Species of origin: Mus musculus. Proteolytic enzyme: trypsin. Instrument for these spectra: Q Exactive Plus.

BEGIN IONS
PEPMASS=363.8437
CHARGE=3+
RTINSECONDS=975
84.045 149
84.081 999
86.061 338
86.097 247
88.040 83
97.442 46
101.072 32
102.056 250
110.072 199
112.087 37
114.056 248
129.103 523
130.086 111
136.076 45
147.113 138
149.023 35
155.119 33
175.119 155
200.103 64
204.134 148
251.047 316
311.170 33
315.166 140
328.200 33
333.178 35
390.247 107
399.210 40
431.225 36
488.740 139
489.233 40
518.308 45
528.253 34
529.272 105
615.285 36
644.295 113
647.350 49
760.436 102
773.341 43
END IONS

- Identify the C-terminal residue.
  Lysine, written K.

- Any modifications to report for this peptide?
  Yes. To be listed: acetylation on the N-terminus.

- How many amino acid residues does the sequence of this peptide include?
  Residues: 9.

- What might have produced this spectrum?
  * [+42.0106]-ADERKDEGK	99%

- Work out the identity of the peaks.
  m/z 147.113: y1
m/z 204.134: y2
m/z 333.178: y3
m/z 431.225: y7 2+
m/z 488.740: y8 2+
m/z 114.056: b1
m/z 129.103: y1-H2O
m/z 130.086: y1-NH3
m/z 315.166: y3-H2O
m/z 86.061: a1
m/z 529.272: internal DERK
m/z 84.045: immonium E-H2O
m/z 84.081: immonium K-NH3
m/z 88.040: immonium D
m/z 102.056: immonium E
m/z 112.087: immonium R-NH3

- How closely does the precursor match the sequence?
  theoretical_mz=363.8439; error=-0.5 ppm.